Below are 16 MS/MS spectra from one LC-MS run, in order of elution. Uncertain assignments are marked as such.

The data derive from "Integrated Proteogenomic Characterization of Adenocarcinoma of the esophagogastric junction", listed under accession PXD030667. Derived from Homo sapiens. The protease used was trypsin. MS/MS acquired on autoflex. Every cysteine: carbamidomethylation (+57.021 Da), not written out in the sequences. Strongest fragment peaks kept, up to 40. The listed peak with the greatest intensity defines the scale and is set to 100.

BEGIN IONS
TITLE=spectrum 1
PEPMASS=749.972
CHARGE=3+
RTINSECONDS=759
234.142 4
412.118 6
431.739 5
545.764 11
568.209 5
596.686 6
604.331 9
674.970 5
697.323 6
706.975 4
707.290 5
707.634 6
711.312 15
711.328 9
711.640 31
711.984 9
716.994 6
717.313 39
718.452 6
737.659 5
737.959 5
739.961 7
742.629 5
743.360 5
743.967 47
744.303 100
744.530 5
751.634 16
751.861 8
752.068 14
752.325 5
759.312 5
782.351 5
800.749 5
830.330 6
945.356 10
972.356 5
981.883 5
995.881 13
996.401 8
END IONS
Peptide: EKTDDTS(+79.97)GEDNDEKEAVASK - 55%; or EKTDDT(+79.97)SGEDNDEKEAVASK - 30%; or none of these - 15%
The peaks do not settle the modification site.
Annotated peaks (top candidate):
234.142: y2
545.764: y10^2
604.331: y6
717.313: parent-98^3
743.967: parent-18^3
744.303: parent-18^3+i
759.312: b7-98
830.330: y15^2
945.356: y17^2
972.356: b17^2
995.881: y18^2

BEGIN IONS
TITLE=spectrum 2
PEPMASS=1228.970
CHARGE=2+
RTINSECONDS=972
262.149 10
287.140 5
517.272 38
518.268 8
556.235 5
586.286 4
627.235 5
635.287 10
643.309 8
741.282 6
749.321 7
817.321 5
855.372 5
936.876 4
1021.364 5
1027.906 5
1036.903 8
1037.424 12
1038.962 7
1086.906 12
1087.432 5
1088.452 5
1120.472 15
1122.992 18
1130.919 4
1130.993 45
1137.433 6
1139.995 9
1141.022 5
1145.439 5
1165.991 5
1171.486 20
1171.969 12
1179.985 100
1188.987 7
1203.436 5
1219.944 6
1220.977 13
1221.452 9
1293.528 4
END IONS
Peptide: GQTPNHNQQDGDS(+79.97)GSLGS(+79.97)PSASR - 45%; or GQTPNHNQQDGDSGS(+79.97)LGS(+79.97)PSASR - 40%
The peaks do not settle the modification site.
Annotated peaks (top candidate):
262.149: y2
517.272: y5
586.286: y6-98
635.287: b6
643.309: y7-98
741.282: y7
749.321: b7
1087.432: y21-98^2
1120.472: b10
1179.985: parent-98^2

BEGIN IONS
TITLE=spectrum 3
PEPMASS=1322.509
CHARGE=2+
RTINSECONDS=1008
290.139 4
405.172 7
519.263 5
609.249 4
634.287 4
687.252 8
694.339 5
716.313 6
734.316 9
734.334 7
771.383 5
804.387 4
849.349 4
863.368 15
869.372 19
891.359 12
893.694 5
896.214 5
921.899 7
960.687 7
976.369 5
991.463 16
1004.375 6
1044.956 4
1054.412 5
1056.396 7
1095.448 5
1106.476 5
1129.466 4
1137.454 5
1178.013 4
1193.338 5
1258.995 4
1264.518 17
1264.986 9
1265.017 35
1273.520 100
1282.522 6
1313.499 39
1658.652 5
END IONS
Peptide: EGEAAGGDHETES(+79.97)TSDKETDIDDR - 40%; or EGEAAGGDHETESTS(+79.97)DKETDIDDR - 30%; or EGEAAGGDHETEST(+79.97)SDKETDIDDR - 10%; or EGEAAGGDHET(+79.97)ESTSDKETDIDDR - 5%
The peaks do not settle the modification site.
Annotated peaks (top candidate):
290.139: y2
405.172: y3
687.252: b8
716.313: y6-18
734.334: y6
863.368: y7
991.463: y8
1054.412: b11
1056.396: y18-18^2
1106.476: y9
1273.520: parent-98^2
1313.499: parent-18^2

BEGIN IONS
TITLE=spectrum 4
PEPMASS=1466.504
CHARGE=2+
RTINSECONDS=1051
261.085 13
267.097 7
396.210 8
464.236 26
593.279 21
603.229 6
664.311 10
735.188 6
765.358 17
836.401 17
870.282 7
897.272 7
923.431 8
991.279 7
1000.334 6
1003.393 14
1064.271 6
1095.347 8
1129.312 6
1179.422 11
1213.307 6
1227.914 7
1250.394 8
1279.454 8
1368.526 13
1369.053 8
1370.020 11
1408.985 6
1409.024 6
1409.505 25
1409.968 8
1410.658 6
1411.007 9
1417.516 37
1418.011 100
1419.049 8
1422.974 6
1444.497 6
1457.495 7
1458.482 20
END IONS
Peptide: NYAES(+79.97)DHS(+79.97)EDEDNDNNSATAEESTK - 65%; or NY(+79.97)AESDHS(+79.97)EDEDNDNNSATAEESTK - 15%; or none of these - 20%
The peaks do not settle the modification site.
Annotated peaks (top candidate):
261.085: b2-17
464.236: y4
593.279: y5
664.311: y6
765.358: y7
836.401: y8
897.272: b7
923.431: y9
1064.271: b8
1095.347: b9-98
1227.914: y21^2
1409.505: y24^2
1417.516: parent-98^2
1418.011: parent-98^2+i
1457.495: parent-18^2

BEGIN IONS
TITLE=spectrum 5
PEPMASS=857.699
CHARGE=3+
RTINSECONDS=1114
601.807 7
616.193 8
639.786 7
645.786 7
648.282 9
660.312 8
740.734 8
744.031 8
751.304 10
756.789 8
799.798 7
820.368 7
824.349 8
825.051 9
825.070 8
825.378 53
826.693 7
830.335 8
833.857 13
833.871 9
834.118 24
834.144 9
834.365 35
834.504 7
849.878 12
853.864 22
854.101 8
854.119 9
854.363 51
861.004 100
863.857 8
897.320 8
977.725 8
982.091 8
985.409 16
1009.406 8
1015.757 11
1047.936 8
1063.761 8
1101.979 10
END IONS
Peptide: RHPPDDDLSQDSPEQEASKS(+79.97)PR - 35%; or RHPPDDDLSQDSPEQEAS(+79.97)KSPR - 15%; or RHPPDDDLSQDS(+79.97)PEQEASKSPR - 10%; or GRHGSGSGHSSSHGQHGSGS(+79.97)GRSSSR as its M+1 isotope - 10%; or none of these - 30%
Annotated peaks (top candidate):
648.282: y11^2
825.051: parent-98^3
854.363: y7

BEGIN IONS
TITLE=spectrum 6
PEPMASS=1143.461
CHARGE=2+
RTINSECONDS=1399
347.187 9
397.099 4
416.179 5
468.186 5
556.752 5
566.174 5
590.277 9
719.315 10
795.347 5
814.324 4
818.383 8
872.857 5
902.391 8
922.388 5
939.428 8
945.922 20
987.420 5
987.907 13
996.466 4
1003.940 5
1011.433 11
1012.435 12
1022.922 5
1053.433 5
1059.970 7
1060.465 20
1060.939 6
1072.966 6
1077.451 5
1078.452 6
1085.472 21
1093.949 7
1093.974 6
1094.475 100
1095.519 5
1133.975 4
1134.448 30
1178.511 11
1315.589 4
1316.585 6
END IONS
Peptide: S(+79.97)PMSTNSSVHTGSDVEQDAEK - 99%
Elemental formula: C87H141N26O42PS; Bonds covered: 11 of 20
Annotated peaks:
347.187: y3
566.174: b5-18
590.277: y5
719.315: y6
818.383: y7
902.391: y17^2
945.922: y18^2
1011.433: y19^2
1059.970: y20^2
1077.451: y10
1078.452: y10+i
1094.475: parent-98^2
1134.448: parent-18^2
1178.511: y11
1315.589: y12
1316.585: y12+i

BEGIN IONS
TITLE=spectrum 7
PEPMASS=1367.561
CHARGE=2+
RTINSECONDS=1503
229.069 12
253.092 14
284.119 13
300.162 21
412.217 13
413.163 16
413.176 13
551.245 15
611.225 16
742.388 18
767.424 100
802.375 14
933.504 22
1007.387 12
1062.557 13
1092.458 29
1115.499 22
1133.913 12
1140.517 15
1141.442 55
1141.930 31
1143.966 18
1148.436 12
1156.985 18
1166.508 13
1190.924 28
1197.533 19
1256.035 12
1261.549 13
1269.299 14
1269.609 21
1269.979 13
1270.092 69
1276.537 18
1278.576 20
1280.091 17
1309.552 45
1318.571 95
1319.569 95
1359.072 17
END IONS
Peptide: LLKPGEEPS(+79.97)EYT(+79.97)DEEDTKDHNK - 45%; or LLKPGEEPS(+79.97)EY(+79.97)TDEEDTKDHNK - 40%; or none of these - 15%
The peaks do not settle the modification site.
Annotated peaks (top candidate):
412.217: int(KPGE)
742.388: y6
767.424: b7
933.504: b9-98
1062.557: b10-98
1115.499: y9
1141.442: y19-98^2
1318.571: parent-98^2
1359.072: parent-17^2

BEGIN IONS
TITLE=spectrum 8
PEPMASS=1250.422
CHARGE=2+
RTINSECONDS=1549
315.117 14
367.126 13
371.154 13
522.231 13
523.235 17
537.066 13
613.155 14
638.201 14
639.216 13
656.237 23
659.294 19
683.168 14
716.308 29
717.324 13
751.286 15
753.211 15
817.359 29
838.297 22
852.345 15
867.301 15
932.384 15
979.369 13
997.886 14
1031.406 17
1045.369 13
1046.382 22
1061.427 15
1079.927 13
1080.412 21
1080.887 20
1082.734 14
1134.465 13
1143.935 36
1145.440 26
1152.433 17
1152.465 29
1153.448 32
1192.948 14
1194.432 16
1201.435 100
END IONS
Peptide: NES(+79.97)SDSALGDSES(+79.97)EDTGHDMTR - 15%; or NESS(+79.97)DSALGDSES(+79.97)EDTGHDMTR - 15%; or NES(+79.97)SDSALGDS(+79.97)ESEDTGHDMTR - 10%; or NESS(+79.97)DSALGDS(+79.97)ESEDTGHDMTR - 10%; or none of these - 50%
The peaks do not settle the modification site.
Annotated peaks (top candidate):
522.231: y4
613.155: b5
659.294: y5
716.308: y6
753.211: b7-18
817.359: y7
932.384: y8
1045.369: y19^2
1061.427: y9
1201.435: parent-98^2

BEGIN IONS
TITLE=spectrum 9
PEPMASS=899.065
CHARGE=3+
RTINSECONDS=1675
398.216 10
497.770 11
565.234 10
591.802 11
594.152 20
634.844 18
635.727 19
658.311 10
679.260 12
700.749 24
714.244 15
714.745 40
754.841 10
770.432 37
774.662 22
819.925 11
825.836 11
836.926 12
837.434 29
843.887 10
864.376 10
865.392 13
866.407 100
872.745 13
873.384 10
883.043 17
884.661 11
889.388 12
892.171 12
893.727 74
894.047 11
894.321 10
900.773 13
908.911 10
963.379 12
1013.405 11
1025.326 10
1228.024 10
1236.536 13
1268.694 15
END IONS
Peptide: S(+79.97)HSDSDLSDHHEPICKPGLELNK - 45%; or SHS(+79.97)DSDLSDHHEPICKPGLELNK - 10%; or none of these - 45%
The peaks do not settle the modification site.
Annotated peaks (top candidate):
594.152: b5
634.844: y11^2
714.244: b12^2
770.432: y7
866.407: parent-98^3
963.379: b16^2
1268.694: y11

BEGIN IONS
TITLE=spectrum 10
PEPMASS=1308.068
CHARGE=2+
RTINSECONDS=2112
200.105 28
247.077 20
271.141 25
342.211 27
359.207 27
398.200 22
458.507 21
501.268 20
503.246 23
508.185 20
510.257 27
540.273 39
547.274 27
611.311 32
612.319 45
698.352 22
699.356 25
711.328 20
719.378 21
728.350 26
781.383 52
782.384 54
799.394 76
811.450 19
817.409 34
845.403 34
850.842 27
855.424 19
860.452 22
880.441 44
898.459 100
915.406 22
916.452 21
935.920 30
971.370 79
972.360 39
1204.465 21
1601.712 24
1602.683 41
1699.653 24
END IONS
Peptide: AQAVASTSTVPSPSQTMPSCTS(+79.97)PSR - 70%; or AQAVASTSTVPSPSQTMPS(+79.97)CTSPSR - 10%; or AQAVASTSTVPSPSQTMPSCT(+79.97)SPSR - 5%
The peaks do not settle the modification site.
Annotated peaks (top candidate):
200.105: b2
271.141: b3
359.207: y3
508.185: y4-18
510.257: b6-18
611.311: b7-18
698.352: b8-18
799.394: b9-18
817.409: b9
898.459: b10-18
971.370: y8
1601.712: y15-98
1699.653: y15

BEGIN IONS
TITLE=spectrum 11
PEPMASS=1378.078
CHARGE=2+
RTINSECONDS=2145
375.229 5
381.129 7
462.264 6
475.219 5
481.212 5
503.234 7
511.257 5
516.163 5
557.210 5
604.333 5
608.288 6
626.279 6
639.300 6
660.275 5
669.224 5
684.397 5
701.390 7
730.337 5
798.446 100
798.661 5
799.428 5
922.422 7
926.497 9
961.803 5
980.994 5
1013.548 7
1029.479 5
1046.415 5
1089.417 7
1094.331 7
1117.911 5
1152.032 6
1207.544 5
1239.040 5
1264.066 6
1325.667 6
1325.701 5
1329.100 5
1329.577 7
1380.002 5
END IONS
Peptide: DQPDGSSLS(+79.97)PAQS(+79.97)PSQSQPPAASSLR - 40%; or DQPDGSS(+79.97)LSPAQS(+79.97)PSQSQPPAASSLR - 20%; or DQPDGSS(+79.97)LS(+79.97)PAQSPSQSQPPAASSLR - 10%; or DQPDGS(+79.97)SLSPAQS(+79.97)PSQSQPPAASSLR - 5%; or none of these - 25%
The peaks do not settle the modification site.
Annotated peaks (top candidate):
375.229: y3
462.264: y4
604.333: y6
701.390: y7
798.446: y8
926.497: y9
1013.548: y10
1029.479: y20-98^2
1207.544: y24-98^2
1325.667: y13
1329.100: parent-98^2

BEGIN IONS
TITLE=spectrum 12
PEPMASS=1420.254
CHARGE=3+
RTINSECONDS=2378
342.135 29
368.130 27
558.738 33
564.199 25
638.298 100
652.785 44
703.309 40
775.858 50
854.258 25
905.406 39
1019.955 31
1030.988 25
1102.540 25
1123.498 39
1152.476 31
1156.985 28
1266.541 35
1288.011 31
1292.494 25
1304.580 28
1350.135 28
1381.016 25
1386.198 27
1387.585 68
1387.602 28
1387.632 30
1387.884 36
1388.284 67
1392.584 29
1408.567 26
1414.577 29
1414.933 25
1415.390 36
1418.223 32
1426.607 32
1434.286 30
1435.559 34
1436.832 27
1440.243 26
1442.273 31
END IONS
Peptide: (-17.03)-QPQENTTHVEEVTEAGDS(+79.97)EGEQSYFVSTPDEHPGGHDR - 20%; or (-17.03)-QPQENTTHVEEVTEAGDSEGEQS(+79.97)YFVSTPDEHPGGHDR - 15%; or (-17.03)-QPQENTT(+79.97)HVEEVTEAGDSEGEQSYFVSTPDEHPGGHDR - 10%; or (-17.03)-QPQENT(+79.97)THVEEVTEAGDSEGEQSYFVSTPDEHPGGHDR - 5%; or none of these - 50%
The peaks do not settle the modification site.
Annotated peaks (top candidate):
558.738: y10^2
638.298: y6
652.785: y12^2
775.858: y14^2
1156.985: y21-98^2
1304.580: y12
1387.585: parent-98^3
1414.577: parent-17^3

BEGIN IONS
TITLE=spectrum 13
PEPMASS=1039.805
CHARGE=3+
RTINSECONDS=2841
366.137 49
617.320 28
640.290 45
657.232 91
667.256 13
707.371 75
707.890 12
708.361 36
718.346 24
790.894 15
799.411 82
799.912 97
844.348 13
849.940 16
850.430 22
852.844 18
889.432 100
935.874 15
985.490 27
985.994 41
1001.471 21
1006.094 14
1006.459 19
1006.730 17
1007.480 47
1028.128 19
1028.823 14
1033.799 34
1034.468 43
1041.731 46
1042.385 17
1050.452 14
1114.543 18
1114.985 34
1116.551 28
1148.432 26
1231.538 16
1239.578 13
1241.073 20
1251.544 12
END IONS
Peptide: (-17.03)-QEKPSSPS(+79.97)PM(+15.99)PSSTPSPSLNLGNTEEAIR - 80%; or none of these - 20%
Annotated peaks:
617.320: y5
640.290: b6
707.371: y13^2
790.894: y15-17^2
799.411: y15^2
799.912: y15^2+i
849.940: y16^2
852.844: b16^2
889.432: y8
935.874: b18-18^2
985.490: y19^2
985.994: y19^2+i
1033.799: parent-18^3
1050.452: b10-98
1114.985: b21^2
1116.551: y10
1148.432: b10
1239.578: y23^2

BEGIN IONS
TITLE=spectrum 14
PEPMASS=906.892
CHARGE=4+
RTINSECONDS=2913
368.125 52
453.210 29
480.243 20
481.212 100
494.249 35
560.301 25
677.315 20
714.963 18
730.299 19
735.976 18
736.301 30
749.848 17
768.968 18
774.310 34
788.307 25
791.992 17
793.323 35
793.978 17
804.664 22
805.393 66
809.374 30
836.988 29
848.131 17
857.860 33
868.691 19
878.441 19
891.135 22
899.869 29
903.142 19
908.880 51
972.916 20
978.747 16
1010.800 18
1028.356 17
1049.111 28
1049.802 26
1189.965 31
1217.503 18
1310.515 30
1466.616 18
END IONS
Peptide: M(+15.99)GYLPVQTVLEGDNM(+15.99)ETPASSPQLSHDDTHS(+79.97)R - 40%; or M(+15.99)GYLPVQTVLEGDNM(+15.99)ETPASSPQLSHDDT(+79.97)HSR - 20%; or M(+15.99)GYLPVQTVLEGDNM(+15.99)ETPASS(+79.97)PQLSHDDTHSR - 15%; or M(+15.99)GYLPVQTVLEGDNM(+15.99)ETPASSPQLS(+79.97)HDDTHSR - 10%; or none of these - 15%
The peaks do not settle the modification site.
Annotated peaks (top candidate):
368.125: b3
453.210: int(LSHD)
481.212: b4
730.299: y12^2
735.976: y19^3
774.310: y20^3
793.323: y21^3
805.393: b7
857.860: y15^2
899.869: y16-17^2
972.916: y17^2
1310.515: y23^2

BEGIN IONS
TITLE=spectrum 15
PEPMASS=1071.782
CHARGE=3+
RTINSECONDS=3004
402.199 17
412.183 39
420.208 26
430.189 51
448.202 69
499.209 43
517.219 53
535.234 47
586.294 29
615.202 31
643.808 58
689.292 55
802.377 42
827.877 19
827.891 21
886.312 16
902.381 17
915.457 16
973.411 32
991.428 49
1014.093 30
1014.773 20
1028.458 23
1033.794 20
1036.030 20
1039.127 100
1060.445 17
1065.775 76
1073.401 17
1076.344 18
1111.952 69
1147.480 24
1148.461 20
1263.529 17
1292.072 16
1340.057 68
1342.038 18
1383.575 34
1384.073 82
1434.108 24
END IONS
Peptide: SSSSVSPSSNAPGSCS(+79.97)PDGVDQQLLDDFHR - 70%; or SSSSVSPSSNAPGS(+79.97)CSPDGVDQQLLDDFHR - 20%
The peaks do not settle the modification site.
Annotated peaks (top candidate):
420.208: a5
430.189: b5-18
448.202: b5
517.219: b6-18
535.234: b6
586.294: y9^2
643.808: y10^2
689.292: y5
802.377: y6
827.891: y14^2
902.381: b10-18
915.457: y7
973.411: b11-18
991.428: b11
1039.127: parent-98^3
1065.775: parent-18^3
1111.952: y19^2
1147.480: y20^2
1340.057: y24^2
1383.575: y25^2
1384.073: y25^2+i

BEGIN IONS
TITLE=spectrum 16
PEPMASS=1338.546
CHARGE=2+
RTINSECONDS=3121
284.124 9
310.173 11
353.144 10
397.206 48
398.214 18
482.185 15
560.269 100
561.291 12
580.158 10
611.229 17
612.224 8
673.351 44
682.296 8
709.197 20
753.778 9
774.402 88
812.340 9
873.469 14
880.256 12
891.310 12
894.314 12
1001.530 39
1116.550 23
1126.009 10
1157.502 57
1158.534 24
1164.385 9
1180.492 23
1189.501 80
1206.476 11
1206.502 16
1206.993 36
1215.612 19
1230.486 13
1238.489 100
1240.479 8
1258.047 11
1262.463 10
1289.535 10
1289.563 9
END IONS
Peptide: SLPGES(+79.97)EEM(+15.99)M(+15.99)EEVDQVTLYSYK - 98%
Elemental formula: C110H171N24O47PS2; Bonds covered: 10 of 21
Annotated peaks:
284.124: int(PGE)
310.173: y2
397.206: y3
560.269: y4
580.158: int(PGES(+79.97)E)
673.351: y5
682.296: b7-98
774.402: y6
873.469: y7
891.310: b8-18
1001.530: y8
1116.550: y9
1189.501: y20-98^2
1215.612: y10
1238.489: y20^2
1289.563: parent-98^2